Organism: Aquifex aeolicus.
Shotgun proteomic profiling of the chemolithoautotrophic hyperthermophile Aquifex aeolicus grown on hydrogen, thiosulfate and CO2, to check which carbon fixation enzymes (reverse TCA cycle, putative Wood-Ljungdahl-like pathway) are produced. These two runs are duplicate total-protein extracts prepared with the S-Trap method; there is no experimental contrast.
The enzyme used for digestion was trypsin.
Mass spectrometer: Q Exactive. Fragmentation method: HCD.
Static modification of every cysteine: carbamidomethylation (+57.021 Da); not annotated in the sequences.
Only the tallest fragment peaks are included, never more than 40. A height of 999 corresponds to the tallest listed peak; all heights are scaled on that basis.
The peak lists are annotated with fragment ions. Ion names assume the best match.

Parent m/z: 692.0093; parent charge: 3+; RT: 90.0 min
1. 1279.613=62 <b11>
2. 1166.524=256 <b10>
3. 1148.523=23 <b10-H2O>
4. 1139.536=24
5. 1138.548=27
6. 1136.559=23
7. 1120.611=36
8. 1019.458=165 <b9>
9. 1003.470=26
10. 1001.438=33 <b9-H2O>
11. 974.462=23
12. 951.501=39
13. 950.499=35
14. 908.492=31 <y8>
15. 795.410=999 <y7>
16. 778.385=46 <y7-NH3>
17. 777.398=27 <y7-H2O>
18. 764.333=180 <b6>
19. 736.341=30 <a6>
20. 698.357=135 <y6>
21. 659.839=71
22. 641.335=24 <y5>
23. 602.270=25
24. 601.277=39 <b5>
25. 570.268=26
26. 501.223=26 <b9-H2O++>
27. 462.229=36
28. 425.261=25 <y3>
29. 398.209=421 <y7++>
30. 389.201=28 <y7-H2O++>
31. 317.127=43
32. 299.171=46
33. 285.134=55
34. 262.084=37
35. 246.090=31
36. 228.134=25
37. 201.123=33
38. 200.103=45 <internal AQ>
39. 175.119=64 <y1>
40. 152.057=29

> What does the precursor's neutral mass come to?
2073.006 Da, from (m/z − 1.00728) × 3.

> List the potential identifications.
YAQTHYPSAFIPGSEHLR - 0.99

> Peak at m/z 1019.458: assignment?
Identity of m/z 1019.458: b9 - the first 9 residues (YAQTHYPSA), charge 1+.

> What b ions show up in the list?
b5, b6, b9, b10 and b11.